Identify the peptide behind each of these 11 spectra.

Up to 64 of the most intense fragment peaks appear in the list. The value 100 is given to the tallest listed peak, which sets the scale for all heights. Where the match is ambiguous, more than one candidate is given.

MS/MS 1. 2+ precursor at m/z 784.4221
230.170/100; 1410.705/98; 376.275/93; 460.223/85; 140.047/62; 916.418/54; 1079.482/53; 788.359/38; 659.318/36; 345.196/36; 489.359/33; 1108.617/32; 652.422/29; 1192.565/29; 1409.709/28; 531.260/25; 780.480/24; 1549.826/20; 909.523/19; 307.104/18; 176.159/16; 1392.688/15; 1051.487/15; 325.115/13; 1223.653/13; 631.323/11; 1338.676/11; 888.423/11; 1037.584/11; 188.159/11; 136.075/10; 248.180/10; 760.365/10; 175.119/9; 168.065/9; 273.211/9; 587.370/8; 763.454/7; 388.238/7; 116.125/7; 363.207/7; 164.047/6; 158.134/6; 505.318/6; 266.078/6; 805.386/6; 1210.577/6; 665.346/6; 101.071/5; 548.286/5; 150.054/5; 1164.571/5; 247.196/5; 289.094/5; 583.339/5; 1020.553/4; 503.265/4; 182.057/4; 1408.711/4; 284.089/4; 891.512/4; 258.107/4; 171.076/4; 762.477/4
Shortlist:
1) [TMT6plex]-DDAQEQYIK[TMT6plex] [0.99]
Peak labels: 101.071 is immonium Q, 136.075 is immonium Y, 230.170 is tag ion, 258.107 is internal QE, 345.196 is b1, 376.275 is y1, 460.223 is b2, 489.359 is y2, 503.265 is a3, 531.260 is b3, 631.323 is a4, 652.422 is y3, 659.318 is b4, 760.365 is a5, 763.454 is y4-NH3, 780.480 is y4, 788.359 is b5, 888.423 is a6, 891.512 is y5-H2O, 909.523 is y5, 916.418 is b6, 1020.553 is y6-NH3, 1037.584 is y6, 1051.487 is a7, 1079.482 is b7, 1108.617 is y7, 1164.571 is a8, 1192.565 is b8, 1223.653 is y8

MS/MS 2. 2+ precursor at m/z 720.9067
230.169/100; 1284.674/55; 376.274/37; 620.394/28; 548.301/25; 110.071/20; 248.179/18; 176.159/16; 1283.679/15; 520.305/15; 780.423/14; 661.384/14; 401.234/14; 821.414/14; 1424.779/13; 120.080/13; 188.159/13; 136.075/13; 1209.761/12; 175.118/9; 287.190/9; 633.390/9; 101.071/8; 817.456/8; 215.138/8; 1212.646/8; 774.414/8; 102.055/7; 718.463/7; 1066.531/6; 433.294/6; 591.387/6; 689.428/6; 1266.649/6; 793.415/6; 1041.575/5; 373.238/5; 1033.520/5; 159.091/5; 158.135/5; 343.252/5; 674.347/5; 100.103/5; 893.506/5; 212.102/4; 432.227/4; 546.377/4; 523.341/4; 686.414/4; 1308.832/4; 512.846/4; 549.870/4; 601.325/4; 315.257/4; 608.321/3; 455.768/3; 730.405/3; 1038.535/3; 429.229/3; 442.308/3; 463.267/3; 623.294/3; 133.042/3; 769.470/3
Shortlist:
1) [TMT6plex]-GNFIC[Carbamidomethyl]PFK[TMT6plex] [0.99]
Peak labels: 120.080 is immonium F, 133.042 is immonium C(cam), 230.169 is tag ion, 287.190 is b1, 373.238 is a2, 376.274 is y1, 401.234 is b2, 520.305 is a3, 523.341 is y2, 548.301 is b3, 620.394 is y3, 633.390 is a4, 661.384 is b4, 780.423 is y4, 793.415 is a5, 821.414 is b5, 893.506 is y5

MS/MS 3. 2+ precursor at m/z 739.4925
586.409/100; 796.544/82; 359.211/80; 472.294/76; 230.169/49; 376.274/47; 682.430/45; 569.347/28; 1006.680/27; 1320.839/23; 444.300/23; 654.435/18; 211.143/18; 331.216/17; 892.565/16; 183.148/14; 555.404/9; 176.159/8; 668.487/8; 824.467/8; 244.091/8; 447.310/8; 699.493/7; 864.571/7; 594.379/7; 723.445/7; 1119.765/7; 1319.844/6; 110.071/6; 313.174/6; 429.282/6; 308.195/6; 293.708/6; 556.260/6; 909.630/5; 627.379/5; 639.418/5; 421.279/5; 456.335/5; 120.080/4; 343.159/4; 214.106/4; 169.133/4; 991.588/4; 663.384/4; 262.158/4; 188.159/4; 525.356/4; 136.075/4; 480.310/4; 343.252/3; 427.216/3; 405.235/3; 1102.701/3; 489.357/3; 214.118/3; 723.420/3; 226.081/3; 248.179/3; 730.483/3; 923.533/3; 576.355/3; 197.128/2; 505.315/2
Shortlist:
1) [TMT6plex]-ELPIPLPIK[TMT6plex] [0.99]
Peak labels: 183.148 is internal LP-CO, 211.143 is internal LP, 230.169 is tag ion, 308.195 is internal PIP, 331.216 is a1, 359.211 is b1, 376.274 is y1, 421.279 is internal LPIP, 444.300 is a2, 472.294 is b2, 489.357 is y2, 569.347 is b3, 586.409 is y3, 654.435 is a4, 682.430 is b4, 699.493 is y4, 730.483 is parent-H2O 2+, 796.544 is y5, 864.571 is a6, 892.565 is b6, 909.630 is y6, 1006.680 is y7, 1102.701 is b8, 1119.765 is y8

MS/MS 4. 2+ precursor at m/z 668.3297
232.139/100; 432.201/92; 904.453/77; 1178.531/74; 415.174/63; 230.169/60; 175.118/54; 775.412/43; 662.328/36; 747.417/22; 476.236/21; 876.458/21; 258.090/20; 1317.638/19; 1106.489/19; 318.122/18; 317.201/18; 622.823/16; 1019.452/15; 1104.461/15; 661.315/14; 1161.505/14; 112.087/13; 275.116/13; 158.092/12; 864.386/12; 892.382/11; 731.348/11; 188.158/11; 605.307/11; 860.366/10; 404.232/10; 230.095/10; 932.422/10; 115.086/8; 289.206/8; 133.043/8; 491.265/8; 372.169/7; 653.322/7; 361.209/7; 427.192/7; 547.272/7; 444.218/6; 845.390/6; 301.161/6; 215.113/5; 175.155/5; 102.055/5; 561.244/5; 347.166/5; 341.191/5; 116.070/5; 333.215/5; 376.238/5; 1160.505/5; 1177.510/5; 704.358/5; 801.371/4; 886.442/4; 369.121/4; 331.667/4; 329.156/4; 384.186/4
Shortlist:
1) [TMT6plex]-SSSNGLEPC[Carbamidomethyl]R [0.99]
Peak labels: 102.055 is immonium E, 112.087 is immonium R-NH3, 133.043 is immonium C(cam), 158.092 is y1-NH3, 175.118 is y1, 230.095 is internal PC[Carbamidomethyl]-CO, 230.169 is tag ion, 258.090 is internal PC[Carbamidomethyl], 289.206 is a1, 317.201 is b1, 318.122 is y2-NH3, 329.156 is y5-NH3 2+, 376.238 is a2, 404.232 is b2, 415.174 is y3-NH3, 432.201 is y3, 491.265 is b3, 561.244 is y4, 605.307 is b4, 662.328 is b5, 731.348 is y6, 747.417 is a6, 775.412 is b6, 845.390 is y7, 876.458 is a7, 886.442 is b7-H2O, 904.453 is b7, 932.422 is y8, 1019.452 is y9

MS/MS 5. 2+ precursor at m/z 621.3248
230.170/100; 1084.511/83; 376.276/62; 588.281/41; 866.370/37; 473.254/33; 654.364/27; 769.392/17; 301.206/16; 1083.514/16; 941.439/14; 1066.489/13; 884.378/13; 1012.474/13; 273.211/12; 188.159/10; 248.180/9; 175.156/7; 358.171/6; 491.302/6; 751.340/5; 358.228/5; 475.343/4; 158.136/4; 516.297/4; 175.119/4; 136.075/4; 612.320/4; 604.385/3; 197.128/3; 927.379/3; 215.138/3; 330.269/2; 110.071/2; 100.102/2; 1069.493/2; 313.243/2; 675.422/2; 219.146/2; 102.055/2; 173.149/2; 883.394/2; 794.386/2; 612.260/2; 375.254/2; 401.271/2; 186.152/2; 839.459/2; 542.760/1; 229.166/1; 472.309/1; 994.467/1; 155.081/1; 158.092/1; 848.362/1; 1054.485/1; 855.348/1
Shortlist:
1) [TMT6plex]-AGDDYDK[TMT6plex] [0.99]
Peak labels: 136.075 is immonium Y, 230.170 is tag ion, 273.211 is a1, 301.206 is b1, 358.228 is b2, 376.276 is y1, 473.254 is b3, 491.302 is y2, 588.281 is b4, 612.320 is parent-H2O 2+, 654.364 is y3, 751.340 is b5, 769.392 is y4, 848.362 is b6-H2O, 866.370 is b6, 941.439 is y6

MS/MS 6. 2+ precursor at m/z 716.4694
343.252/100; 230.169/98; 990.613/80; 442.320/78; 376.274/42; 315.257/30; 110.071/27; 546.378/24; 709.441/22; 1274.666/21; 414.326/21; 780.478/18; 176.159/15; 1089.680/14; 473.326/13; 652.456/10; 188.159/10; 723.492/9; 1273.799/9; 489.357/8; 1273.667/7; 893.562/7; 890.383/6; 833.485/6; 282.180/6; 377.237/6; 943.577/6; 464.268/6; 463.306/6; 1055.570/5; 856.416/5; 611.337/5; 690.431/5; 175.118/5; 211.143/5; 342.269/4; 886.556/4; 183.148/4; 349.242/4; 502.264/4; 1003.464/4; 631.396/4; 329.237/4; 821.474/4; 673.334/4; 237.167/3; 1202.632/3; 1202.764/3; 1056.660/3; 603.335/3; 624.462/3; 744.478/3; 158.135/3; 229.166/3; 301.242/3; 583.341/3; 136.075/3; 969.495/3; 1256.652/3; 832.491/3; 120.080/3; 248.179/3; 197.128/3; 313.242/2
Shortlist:
1) [TMT6plex]-LVPLAYGIK[TMT6plex] [0.99]
Peak labels: 136.075 is immonium Y, 183.148 is internal PL-CO, 197.128 is internal VP, 211.143 is internal PL, 230.169 is tag ion, 282.180 is internal PLA, 315.257 is a1, 343.252 is b1, 376.274 is y1, 414.326 is a2, 442.320 is b2, 489.357 is y2, 502.264 is internal PLAYG, 546.378 is y3, 624.462 is a4, 652.456 is b4, 709.441 is y4, 723.492 is b5, 780.478 is y5, 886.556 is b6, 893.562 is y6, 943.577 is b7, 990.613 is y7, 1056.660 is b8, 1089.680 is y8

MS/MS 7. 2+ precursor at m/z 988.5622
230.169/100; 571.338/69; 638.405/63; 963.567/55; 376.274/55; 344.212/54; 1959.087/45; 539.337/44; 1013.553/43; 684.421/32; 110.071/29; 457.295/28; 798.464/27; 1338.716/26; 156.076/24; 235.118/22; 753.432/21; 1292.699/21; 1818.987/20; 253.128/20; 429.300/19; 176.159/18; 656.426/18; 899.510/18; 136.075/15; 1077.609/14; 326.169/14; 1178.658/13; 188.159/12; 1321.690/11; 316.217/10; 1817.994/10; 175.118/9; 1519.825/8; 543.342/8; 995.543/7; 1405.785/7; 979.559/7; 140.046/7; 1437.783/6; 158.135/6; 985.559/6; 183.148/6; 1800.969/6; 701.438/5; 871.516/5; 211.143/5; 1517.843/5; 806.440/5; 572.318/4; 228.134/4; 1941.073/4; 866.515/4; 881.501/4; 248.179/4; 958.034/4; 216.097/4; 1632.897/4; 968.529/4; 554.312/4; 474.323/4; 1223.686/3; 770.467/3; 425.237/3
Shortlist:
1) [TMT6plex]-NLNINTNPLDVYK[TMT6plex] [0.99]
Peak labels: 136.075 is immonium Y, 183.148 is internal PL-CO, 211.143 is internal PL, 216.097 is internal NT, 228.134 is internal LN, 230.169 is tag ion, 316.217 is a1, 326.169 is internal PLD, 344.212 is b1, 376.274 is y1, 425.237 is internal PLDV, 429.300 is a2, 457.295 is b2, 539.337 is y2, 543.342 is a3, 554.312 is b3-NH3, 571.338 is b3, 638.405 is y3, 656.426 is a4, 684.421 is b4, 753.432 is y4, 770.467 is a5, 798.464 is b5, 866.515 is y5, 871.516 is a6, 881.501 is b6-H2O, 899.510 is b6, 963.567 is y6, 979.559 is parent-H2O 2+, 985.559 is a7, 995.543 is b7-H2O, 1013.553 is b7, 1077.609 is y7, 1178.658 is y8, 1223.686 is b9, 1292.699 is y9, 1321.690 is b10-NH3, 1338.716 is b10, 1405.785 is y10, 1437.783 is b11, 1519.825 is y11, 1632.897 is y12

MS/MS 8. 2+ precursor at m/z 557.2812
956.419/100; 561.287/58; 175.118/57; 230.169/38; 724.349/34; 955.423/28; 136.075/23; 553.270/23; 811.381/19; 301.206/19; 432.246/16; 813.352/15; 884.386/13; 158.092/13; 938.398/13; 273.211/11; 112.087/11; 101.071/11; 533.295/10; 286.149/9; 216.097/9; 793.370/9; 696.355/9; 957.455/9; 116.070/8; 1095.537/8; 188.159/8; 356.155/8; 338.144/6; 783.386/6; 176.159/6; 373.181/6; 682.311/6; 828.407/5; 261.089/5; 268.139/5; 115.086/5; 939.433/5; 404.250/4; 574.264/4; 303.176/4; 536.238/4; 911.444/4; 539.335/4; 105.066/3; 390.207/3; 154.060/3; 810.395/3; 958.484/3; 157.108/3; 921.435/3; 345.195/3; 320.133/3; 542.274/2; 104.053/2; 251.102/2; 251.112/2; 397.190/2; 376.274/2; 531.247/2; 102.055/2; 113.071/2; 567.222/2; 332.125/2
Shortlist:
1) [TMT6plex]-AMEYSQR [0.99]
Peak labels: 101.071 is immonium Q, 102.055 is immonium E, 104.053 is immonium M, 112.087 is immonium R-NH3, 136.075 is immonium Y, 157.108 is y1-H2O, 158.092 is y1-NH3, 175.118 is y1, 216.097 is internal SQ, 230.169 is tag ion, 251.102 is internal YS, 261.089 is internal ME, 273.211 is a1, 286.149 is y2-NH3, 301.206 is b1, 303.176 is y2, 373.181 is y3-NH3, 390.207 is y3, 404.250 is a2, 432.246 is b2, 533.295 is a3, 536.238 is y4-NH3, 553.270 is y4, 561.287 is b3, 682.311 is y5, 696.355 is a4, 724.349 is b4, 783.386 is a5, 793.370 is b5-H2O, 811.381 is b5, 813.352 is y6, 911.444 is a6, 921.435 is b6-H2O, 939.433 is b6

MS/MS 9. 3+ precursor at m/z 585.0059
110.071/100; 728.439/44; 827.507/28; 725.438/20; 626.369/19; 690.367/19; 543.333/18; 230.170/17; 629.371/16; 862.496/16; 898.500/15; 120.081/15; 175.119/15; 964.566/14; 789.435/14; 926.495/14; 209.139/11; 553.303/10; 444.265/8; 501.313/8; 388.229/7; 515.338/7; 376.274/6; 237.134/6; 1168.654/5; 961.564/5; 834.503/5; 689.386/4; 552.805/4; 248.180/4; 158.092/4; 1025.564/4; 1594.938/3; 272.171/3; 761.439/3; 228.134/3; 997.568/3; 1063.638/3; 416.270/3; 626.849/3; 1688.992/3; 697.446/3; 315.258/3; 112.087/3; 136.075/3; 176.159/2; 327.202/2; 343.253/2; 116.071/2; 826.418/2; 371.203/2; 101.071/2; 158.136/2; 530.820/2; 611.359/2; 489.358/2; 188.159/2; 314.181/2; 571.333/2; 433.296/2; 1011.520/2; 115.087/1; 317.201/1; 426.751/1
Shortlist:
1) [TMT6plex]-DVVM[Oxidation]VHVVQLGGVR [0.99]
Peak labels: 101.071 is immonium Q, 110.071 is immonium H, 112.087 is immonium R-NH3, 158.092 is y1-NH3, 175.119 is y1, 209.139 is internal VH-CO, 228.134 is internal VQ, 230.170 is tag ion, 237.134 is internal VH, 314.181 is y3-NH3, 317.201 is a1, 327.202 is internal VVQ, 371.203 is y4-NH3, 388.229 is y4, 416.270 is a2, 444.265 is b2, 501.313 is y5, 515.338 is a3, 543.333 is b3, 626.369 is b4-CH4SO, 626.849 is b9 2+, 629.371 is y6, 690.367 is b4, 725.438 is b5-CH4SO, 728.439 is y7, 761.439 is a5, 789.435 is b5, 827.507 is y8, 862.496 is b6-CH4SO, 898.500 is a6, 926.495 is b6, 961.564 is b7-CH4SO, 964.566 is y9, 997.568 is a7, 1025.564 is b7, 1063.638 is y10

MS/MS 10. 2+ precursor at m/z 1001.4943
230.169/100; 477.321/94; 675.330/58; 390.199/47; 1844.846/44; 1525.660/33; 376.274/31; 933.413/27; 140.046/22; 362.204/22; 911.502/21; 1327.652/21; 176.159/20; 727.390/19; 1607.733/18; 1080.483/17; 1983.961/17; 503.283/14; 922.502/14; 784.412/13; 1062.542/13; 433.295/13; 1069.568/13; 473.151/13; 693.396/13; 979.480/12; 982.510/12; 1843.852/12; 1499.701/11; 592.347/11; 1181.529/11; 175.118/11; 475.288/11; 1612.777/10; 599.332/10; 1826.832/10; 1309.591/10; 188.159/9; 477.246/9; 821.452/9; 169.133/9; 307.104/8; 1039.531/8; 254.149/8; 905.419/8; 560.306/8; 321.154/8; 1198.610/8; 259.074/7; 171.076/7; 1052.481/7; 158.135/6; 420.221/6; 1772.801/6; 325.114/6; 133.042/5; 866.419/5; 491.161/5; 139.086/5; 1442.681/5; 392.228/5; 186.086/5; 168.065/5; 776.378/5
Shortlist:
1) [TMT6plex]-C[Carbamidomethyl]LGDEEFTQTDTK[TMT6plex] [0.99]
Peak labels: 133.042 is immonium C(cam), 230.169 is tag ion, 362.204 is a1, 376.274 is y1, 390.199 is b1, 475.288 is a2, 477.321 is y2, 503.283 is b2, 560.306 is b3, 592.347 is y3, 675.330 is b4, 693.396 is y4, 821.452 is y5, 905.419 is a6, 922.502 is y6, 933.413 is b6, 1052.481 is a7, 1069.568 is y7, 1080.483 is b7, 1181.529 is b8, 1198.610 is y8, 1309.591 is b9, 1327.652 is y9, 1442.681 is y10, 1499.701 is y11, 1525.660 is b11, 1612.777 is y12

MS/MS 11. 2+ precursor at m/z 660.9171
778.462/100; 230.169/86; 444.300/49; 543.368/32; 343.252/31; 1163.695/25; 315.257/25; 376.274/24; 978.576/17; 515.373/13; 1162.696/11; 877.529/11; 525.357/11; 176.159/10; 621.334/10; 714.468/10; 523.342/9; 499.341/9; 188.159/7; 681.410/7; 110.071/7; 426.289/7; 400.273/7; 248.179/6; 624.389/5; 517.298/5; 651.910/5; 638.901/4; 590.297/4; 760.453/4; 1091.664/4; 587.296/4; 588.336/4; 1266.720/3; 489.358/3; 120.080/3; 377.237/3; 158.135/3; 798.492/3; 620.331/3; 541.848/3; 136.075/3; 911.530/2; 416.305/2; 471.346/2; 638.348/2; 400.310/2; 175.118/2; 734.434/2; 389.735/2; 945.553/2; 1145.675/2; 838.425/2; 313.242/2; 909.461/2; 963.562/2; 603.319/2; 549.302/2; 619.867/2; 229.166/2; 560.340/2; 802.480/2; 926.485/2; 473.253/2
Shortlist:
1) [TMT6plex]-ITVPGTFK[TMT6plex] [0.99]
Peak labels: 120.080 is immonium F, 230.169 is tag ion, 315.257 is a1, 343.252 is b1, 376.274 is y1, 389.735 is y5 2+, 416.305 is a2, 426.289 is b2-H2O, 444.300 is b2, 515.373 is a3, 523.342 is y2, 525.357 is b3-H2O, 543.368 is b3, 624.389 is y3, 651.910 is parent-H2O 2+, 681.410 is y4, 760.453 is y5-H2O, 778.462 is y5, 798.492 is b6, 877.529 is y6, 945.553 is b7, 978.576 is y7

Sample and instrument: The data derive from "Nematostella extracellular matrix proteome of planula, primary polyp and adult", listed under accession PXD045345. organism=Nematostella vectensis. Digest: trypsin. Data acquired on Q Exactive.